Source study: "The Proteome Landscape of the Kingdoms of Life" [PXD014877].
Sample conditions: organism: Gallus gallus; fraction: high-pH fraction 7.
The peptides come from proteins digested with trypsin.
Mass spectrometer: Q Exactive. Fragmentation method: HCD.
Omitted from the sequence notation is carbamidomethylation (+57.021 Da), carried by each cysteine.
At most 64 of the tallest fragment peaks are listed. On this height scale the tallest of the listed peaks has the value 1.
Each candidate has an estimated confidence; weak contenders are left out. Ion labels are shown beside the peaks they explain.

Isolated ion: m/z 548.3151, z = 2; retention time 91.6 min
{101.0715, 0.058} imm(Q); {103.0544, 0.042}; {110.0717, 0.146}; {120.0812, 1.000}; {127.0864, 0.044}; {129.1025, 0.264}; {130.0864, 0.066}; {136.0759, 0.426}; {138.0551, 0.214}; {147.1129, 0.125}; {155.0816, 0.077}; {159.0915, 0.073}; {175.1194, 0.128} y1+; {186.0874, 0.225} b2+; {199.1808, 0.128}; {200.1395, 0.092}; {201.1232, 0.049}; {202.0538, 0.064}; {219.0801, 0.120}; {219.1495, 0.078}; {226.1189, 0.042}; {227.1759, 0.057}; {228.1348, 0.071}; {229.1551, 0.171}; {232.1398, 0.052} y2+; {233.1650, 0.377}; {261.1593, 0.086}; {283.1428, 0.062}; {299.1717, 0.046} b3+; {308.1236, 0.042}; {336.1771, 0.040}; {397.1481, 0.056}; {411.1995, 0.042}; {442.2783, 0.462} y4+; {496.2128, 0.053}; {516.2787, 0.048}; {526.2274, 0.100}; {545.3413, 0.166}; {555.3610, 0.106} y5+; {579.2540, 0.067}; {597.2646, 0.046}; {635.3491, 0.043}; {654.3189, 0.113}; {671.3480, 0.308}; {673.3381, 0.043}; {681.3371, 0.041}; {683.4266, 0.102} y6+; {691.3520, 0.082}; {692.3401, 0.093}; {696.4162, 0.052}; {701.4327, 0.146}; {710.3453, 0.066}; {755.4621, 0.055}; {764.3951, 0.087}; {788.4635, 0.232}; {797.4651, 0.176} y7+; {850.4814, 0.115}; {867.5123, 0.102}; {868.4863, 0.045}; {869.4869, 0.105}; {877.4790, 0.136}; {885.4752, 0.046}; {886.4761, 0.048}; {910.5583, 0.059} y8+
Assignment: ANLNQIPLGR
Match confidence: near certain, 99%
Molecular formula: C47H82N16O14 | Calculated monoisotopic mass: 1094.6196 Da | Precursor error: -3.6 ppm | Intensity explained: 18% | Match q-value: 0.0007 | Observed mass: 1094.616 Da